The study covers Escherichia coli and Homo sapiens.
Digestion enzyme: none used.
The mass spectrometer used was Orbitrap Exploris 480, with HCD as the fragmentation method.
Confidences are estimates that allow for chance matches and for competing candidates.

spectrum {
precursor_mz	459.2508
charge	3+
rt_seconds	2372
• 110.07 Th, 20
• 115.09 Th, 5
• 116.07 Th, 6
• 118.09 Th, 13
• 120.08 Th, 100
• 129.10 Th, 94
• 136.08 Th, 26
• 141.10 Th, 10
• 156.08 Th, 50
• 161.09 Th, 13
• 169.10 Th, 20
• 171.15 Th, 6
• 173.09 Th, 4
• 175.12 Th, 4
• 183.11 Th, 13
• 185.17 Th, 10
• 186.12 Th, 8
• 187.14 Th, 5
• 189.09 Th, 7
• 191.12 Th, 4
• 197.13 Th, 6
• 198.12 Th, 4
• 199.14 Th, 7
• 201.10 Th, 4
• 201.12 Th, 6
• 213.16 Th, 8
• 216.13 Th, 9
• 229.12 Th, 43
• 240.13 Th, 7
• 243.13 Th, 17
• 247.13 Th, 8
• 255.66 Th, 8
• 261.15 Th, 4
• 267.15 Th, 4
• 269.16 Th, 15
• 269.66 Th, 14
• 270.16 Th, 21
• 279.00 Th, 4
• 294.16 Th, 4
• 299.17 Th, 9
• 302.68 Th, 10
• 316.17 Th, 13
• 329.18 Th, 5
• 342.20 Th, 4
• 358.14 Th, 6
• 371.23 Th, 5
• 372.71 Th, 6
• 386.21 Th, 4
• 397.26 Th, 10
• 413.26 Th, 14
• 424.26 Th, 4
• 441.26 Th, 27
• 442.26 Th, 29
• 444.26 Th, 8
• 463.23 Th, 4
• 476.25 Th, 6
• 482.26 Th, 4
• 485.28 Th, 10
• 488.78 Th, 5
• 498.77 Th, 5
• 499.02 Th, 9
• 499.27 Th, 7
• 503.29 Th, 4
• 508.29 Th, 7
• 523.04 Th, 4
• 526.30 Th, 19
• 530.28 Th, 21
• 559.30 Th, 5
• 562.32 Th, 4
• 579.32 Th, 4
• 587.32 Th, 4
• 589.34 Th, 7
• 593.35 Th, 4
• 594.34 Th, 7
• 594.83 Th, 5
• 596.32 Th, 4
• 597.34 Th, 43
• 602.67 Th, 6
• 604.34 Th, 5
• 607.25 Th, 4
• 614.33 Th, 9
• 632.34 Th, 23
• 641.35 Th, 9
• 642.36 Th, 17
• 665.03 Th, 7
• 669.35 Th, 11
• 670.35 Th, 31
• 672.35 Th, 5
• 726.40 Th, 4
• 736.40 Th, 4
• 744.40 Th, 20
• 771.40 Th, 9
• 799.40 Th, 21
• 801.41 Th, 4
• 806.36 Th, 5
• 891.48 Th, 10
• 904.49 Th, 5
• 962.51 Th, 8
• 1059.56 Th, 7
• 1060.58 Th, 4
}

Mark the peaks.
110.07 is immonium H | 120.08 is immonium F | 156.08 is y1 | 161.09 is a2 | 189.09 is b2 | 269.16 is y2 | 299.17 is y5²⁺ | 316.17 is int PAF | 329.18 is int AEK | 371.23 is int EKL | 372.71 is y6²⁺ | 397.26 is y3 | 442.26 is int AEKL | 444.26 is int KPAF | 463.23 is int PAFF | 485.28 is b5 | 508.29 is y4-H2O | 526.30 is y4 | 530.28 is y9²⁺ | 579.32 is y5-H2O | 594.34 is y10²⁺ | 597.34 is y5 | 604.34 is a6 | 614.33 is b6-H2O | 632.34 is b6 | 726.40 is y6-H2O | 744.40 is y6 | 891.48 is y7 | 962.51 is y8 | 1059.56 is y9

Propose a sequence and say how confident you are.
TSKPAFFAEKLH
Certainty: 99%
Alternatives: none close

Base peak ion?
The ion immonium F gives the peak at m/z 120.08; it corresponds to the immonium ion of phenylalanine.

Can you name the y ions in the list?
y1, y2, y3, y4, y5, y6, y7, y8, y9 and y10.

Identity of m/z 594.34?
m/z 594.34 is labelled y10²⁺, which refers to the last 10 residues (KPAFFAEKLH), charge 2+.